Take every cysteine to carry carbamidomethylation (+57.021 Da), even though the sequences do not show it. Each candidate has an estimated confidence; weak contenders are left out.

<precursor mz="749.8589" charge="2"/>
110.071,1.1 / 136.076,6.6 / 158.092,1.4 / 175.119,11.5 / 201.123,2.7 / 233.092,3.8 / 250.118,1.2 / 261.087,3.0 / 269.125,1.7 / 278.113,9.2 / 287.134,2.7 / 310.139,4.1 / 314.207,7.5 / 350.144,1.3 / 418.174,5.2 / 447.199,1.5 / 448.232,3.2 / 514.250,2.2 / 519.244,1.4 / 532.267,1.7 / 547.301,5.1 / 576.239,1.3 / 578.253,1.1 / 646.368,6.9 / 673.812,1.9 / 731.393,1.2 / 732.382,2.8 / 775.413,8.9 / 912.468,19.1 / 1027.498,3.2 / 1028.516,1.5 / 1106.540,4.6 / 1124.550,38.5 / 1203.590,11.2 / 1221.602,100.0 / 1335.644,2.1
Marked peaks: 175.119 -> y1+ +R, 448.232 -> y4+ +AMA, 547.301 -> y5+ +V, 646.368 -> y6+ +V, 775.413 -> y7+ +E, 912.468 -> y8+ +H, 1027.498 -> y9+ +D, 514.250 -> y9++, 1124.550 -> y10+ +P, 1221.602 -> y11+ +P, 1335.644 -> y12+ +N, 278.113 -> b2+ +YN, 158.092 -> y1-NH3+, 1106.540 -> y10-H2O+, 1203.590 -> y11-H2O+, 261.087 -> b2-NH3+, 418.174 -> b7-H2O++, 250.118 -> a2+, 310.139 -> int(PPD), 350.144 -> int(PDH), 447.199 -> int(PPDH), 576.239 -> int(PPDHE), 578.253 -> int(PDHEV), 110.071 -> immonium H, 136.076 -> immonium Y
Suggested sequence: YNPPDHEVVAMAR
Confidence: 99%
Formula: C65H99N19O20S | Precursor error: -0.1 ppm | Explained intensity: 90% | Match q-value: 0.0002

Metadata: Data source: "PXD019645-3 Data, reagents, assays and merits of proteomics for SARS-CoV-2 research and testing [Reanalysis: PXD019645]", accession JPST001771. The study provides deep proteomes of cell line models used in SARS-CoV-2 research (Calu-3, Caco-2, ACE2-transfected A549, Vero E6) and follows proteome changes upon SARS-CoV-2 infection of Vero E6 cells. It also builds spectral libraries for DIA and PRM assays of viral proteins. Recorded for this sample: material: cells. Protein cleavage by trypsin. Instrument for these spectra: Orbitrap Fusion Lumos.